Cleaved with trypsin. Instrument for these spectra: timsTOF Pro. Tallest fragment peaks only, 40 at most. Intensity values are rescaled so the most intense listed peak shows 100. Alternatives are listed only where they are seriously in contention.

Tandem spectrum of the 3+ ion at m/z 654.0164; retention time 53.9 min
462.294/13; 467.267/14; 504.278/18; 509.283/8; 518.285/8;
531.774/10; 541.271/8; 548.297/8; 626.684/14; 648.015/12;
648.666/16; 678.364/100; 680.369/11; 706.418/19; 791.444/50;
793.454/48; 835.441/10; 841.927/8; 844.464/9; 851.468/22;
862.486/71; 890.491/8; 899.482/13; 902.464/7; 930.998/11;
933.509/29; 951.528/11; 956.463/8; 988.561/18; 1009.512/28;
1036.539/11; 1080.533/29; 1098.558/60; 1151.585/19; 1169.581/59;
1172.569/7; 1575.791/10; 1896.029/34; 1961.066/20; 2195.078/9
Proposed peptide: VGVLHSLSGTM(+15.99)AISETTLK [0.99]
Mods: oxidation on M11
Cleavages seen: 9 of 18
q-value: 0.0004
Order taken from the database: V3-L7, G9-T10, S14-E15, T16-K19
Interpreted peaks: 462.29: y4 | 678.36: y6 | 791.44: y7 | 862.49: y8 | 1009.51: y9 | 902.46: y17++ | 931.00: y18++ | 706.42: b7 | 793.45: b8 | 951.53: b10 | 1098.56: b11 | 1169.58: b12 | 844.46: y8-H2O | 933.51: b10-H2O | 467.27: b10-H2O++ | 1080.53: b11-H2O | 1151.59: b12-H2O | 841.93: b17-H2O++ | 648.02: p-H2O+++